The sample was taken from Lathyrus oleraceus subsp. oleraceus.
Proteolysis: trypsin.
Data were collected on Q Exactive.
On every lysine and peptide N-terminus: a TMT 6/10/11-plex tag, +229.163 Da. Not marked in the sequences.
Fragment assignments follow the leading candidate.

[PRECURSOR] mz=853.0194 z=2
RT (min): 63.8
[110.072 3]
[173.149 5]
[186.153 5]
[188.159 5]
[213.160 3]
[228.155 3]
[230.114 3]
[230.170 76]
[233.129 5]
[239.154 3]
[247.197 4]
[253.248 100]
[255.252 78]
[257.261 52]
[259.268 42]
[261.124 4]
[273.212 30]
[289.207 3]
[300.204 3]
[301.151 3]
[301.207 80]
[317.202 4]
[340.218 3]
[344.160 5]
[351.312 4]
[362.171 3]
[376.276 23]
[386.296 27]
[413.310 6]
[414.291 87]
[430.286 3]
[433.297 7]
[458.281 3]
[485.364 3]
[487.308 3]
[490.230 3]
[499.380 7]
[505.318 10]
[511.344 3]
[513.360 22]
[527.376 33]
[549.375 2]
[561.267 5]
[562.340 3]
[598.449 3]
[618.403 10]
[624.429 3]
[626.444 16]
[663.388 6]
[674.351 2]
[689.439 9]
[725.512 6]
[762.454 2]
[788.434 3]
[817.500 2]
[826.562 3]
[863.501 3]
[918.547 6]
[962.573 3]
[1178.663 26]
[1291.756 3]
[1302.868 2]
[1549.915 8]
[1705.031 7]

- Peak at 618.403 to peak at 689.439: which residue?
  They sit 71.036 apart, and that matches alanine (A) (residue mass 71.037).

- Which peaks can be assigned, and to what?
  230.170 cleaved tag | 273.212 a1 | 301.151 internal TQA | 301.207 b1 | 344.160 internal PYT-H2O | 362.171 internal PYT | 376.276 y1 | 386.296 a2 | 414.291 b2 | 487.308 y2-H2O | 490.230 internal PYTQ | 499.380 a3 | 505.318 y2 | 527.376 b3 | 561.267 internal PYTQA | 618.403 y3 | 624.429 b4 | 674.351 internal PYTQAL | 689.439 y4 | 817.500 y5 | 918.547 y6 | 1178.663 y8 | 1291.756 y9 | 1705.031 prec

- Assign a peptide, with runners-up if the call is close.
  AILPYTQALEK, probability 99%

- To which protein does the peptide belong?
  Glucose-6-phosphate isomerase (KIW84_011990, A0A9D5BGD5, Pisum sativum), residues 349 to 359.

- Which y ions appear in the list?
  y1, y2, y3, y4, y5, y6, y8 and y9.

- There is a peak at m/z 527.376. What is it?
  m/z 527.376 is identified as b3, representing the first 3 residues (AIL), charge 1+.

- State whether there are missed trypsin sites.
  The peptide contains none.